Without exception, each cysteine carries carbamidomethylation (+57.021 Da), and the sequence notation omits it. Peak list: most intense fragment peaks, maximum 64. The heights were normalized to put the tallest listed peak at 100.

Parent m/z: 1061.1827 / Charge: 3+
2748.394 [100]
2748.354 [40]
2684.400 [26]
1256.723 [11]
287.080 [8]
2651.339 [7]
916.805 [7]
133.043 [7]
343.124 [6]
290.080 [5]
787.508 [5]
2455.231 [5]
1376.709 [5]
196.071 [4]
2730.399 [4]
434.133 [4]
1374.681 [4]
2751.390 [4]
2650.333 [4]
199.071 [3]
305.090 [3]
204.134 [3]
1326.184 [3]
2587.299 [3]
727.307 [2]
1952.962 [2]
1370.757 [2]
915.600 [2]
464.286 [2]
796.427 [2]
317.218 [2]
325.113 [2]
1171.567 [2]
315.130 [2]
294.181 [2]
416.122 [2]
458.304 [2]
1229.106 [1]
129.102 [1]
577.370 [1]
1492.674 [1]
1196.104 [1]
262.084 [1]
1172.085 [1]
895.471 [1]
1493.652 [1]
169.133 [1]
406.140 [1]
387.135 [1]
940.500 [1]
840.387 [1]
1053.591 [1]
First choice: GSCEPPVLM(+15.99)EITYCGTNPEDKPILFLGK, very strong, 99%
Mods: oxidation on M9
Calculated monoisotopic mass: 3180.5181 Da
Error: +2.6 ppm
Share of listed intensity explained: 71%
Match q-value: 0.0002
Organism: Drosophila melanogaster
Measured neutral mass: 3180.526 Da
Fragment assignments: {"y24+": 2748.394, "y24-CH4SO+": 2684.400, "y11+": 1256.723, "b3-H2O+": 287.080, "y23+": 2651.339, "immonium C(cam)": 133.043, "CE internal": 290.080, "y7+": 787.508, "y21+": 2455.231, "y24-H2O+": 2730.399, "b4+": 434.133, "y24++": 1374.681, "b3+": 305.090, "y2+": 204.134, "y23++": 1326.184, "b7+": 727.307, "y17+": 1952.962, "y12+": 1370.757, "y8+": 915.600, "y4+": 464.286, "y3+": 317.218, "y20++": 1171.567, "PPV internal": 294.181, "b4-H2O+": 416.122, "y8++": 458.304, "y1-H2O+": 129.102, "y5+": 577.370, "CE-CO internal": 262.084, "b13+": 1493.652, "a4+": 406.140, "CEP internal": 387.135, "b8+": 840.387}

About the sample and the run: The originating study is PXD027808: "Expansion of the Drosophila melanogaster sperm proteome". The sample under study is from Drosophila melanogaster. Sample details: strain: w1118; material: sperm from seminal vesicles; time: 7 days old; medium: cornmeal medium. Enzymatic digestion was performed using trypsin. Spectra from Q Exactive.